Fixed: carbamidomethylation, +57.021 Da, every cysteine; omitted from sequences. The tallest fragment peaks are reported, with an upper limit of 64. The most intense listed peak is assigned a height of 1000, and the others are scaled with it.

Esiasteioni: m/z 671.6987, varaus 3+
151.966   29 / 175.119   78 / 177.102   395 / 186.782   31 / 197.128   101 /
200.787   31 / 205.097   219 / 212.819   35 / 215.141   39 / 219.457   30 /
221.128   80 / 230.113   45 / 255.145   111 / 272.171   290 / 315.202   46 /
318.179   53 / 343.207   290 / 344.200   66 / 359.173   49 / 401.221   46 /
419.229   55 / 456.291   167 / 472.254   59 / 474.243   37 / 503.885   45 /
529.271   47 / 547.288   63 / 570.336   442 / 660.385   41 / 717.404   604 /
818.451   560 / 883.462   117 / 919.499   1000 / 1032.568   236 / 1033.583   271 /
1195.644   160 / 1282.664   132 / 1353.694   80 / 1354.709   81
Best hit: GFLTAGIASYLTTFNLAPR
Confidence: 99%
Modifications: none
Theoretical neutral mass: 2012.0731 Da
Mass error: +0.6 ppm
Protein's organism: Sordaria macrospora
Measured neutral mass: 2012.074 Da
Order taken from the database: G1-F2, A5-G6, I7-A8
Assignments:
y1 175.119
y2 272.171
y3 343.207
y4 456.291
y5 570.336
y6 717.404
y8 919.499
y9 1032.568
y11 1282.664
b2 205.097
b3 318.179
b4 419.229
b6 547.288
b9 818.451
b12 1195.644
y2-NH3 255.145
b4-H2O 401.221
b5-H2O 472.254
b6-H2O 529.271
a2 177.102
internal-LT-H2O 197.128
internal-LT 215.141
internal-TAG 230.113

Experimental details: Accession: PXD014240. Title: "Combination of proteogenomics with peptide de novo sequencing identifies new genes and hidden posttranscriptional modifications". The sample material stems from Sordaria macrospora. Conditions of this sample: strain: R19027 (wild type); genotype: wild type; genome: PRJNA391581; material: mycelium; time: 7 days; medium: BMM liquid medium; method: trypsin digestion, pH 8. Digestion protease: trypsin.